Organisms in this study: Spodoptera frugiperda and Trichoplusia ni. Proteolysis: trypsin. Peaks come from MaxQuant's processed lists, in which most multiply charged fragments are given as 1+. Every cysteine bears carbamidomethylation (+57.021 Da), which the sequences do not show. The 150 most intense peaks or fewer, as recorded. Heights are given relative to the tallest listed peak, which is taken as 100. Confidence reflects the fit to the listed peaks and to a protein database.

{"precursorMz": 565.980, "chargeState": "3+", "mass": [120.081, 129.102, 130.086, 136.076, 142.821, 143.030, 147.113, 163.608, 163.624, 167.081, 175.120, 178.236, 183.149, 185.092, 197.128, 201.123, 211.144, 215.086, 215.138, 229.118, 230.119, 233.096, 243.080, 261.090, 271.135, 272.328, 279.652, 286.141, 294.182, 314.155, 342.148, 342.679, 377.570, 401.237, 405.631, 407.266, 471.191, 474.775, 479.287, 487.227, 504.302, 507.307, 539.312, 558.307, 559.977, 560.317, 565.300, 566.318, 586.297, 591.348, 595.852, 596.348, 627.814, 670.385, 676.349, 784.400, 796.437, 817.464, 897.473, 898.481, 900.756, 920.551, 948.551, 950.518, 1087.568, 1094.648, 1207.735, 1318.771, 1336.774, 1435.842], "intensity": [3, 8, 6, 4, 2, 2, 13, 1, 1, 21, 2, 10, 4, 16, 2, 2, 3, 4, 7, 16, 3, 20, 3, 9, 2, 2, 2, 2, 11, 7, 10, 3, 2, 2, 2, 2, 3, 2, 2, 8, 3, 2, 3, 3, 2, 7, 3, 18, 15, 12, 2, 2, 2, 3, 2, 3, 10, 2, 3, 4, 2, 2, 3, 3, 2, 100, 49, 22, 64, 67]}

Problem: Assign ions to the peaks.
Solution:
147.11: y1
294.18: y2
407.27: y3
591.35: y5
1094.65: y9
1207.74: y10
1336.77: y11
1435.84: y12
479.29: y12 3+
261.09: b2
129.10: y1-H2O
130.09: y1-NH3
539.31: y9-NH3 2+
595.85: y10-NH3 2+
1318.77: y11-H2O
243.08: b2-H2O
342.15: b3-H2O
471.19: b4-H2O
950.52: b8-H2O
1087.57: b9-H2O
233.10: a2
559.98: p-H2O 3+
167.08: int. PS-H2O
183.15: int. LP-CO
185.09: int. PS
201.12: int. SL
211.14: int. LP
229.12: int. VE
504.30: int. PLRH
120.08: imm(F)
230.12: int. VE isotope

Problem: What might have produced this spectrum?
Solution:
1. EMVELPLRHPSLFK (99%)